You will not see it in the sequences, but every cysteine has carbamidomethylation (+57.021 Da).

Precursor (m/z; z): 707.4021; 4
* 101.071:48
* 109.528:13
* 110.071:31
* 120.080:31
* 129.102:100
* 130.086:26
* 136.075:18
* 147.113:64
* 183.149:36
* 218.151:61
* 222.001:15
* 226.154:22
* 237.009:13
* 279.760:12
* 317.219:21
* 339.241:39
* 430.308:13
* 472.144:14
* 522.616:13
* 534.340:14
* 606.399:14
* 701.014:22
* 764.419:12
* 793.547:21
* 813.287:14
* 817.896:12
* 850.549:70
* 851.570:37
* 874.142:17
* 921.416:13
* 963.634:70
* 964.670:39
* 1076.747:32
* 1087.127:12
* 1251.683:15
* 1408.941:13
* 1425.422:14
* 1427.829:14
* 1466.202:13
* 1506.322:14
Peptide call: KPIPRISQAEEEDQQLLGHLLLVAK with an M+1 precursor
Conf.: 85%
Alternatives: another sequence or form (prob. 15%)
Modifications: none | Intensity explained: 53% | Protein: Adenosine 5'-monophosphoramidase HINT2 (HINT2, Q9BX68) | Neutral mass: 2825.579 Da (M+1 peak) | Order not shown by the fragments: K1-P2, P4-L16, G18-L21
Fragment ions: 101.071 [immonium Q] | 110.071 [immonium H] | 129.102 [y1-H2O] | 130.086 [y1-NH3] | 147.113 [y1] | 218.151 [y2] | 226.154 [b2] | 317.219 [y3] | 339.241 [b3] | 430.308 [y4] | 850.549 [y8] | 963.634 [y9]

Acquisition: This sample is of Homo sapiens origin. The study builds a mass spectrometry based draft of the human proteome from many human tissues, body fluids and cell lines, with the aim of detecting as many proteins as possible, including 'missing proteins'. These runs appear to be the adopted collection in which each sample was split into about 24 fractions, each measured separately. Digest: trypsin. Fragmentation by HCD.